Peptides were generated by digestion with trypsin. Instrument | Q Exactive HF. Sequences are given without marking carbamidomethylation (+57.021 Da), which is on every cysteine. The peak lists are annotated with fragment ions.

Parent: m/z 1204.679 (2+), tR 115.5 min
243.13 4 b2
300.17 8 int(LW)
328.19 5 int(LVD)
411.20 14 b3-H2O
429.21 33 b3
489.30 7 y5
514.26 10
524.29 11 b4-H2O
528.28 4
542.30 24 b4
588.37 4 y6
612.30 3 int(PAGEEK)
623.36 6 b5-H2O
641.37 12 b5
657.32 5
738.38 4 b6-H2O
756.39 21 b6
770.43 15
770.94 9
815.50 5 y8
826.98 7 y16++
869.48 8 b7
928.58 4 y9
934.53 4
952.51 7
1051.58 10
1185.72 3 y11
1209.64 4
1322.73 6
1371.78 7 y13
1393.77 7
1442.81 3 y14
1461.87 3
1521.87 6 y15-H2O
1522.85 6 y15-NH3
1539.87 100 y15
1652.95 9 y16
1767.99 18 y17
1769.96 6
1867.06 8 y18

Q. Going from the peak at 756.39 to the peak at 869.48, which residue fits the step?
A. The gap equals 113.09 and corresponds to leucine or isoleucine (L/I), which has a residue mass of 113.08.

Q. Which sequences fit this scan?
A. ELWLVDIPAGEEKLNIVGTLAK
Certainty: high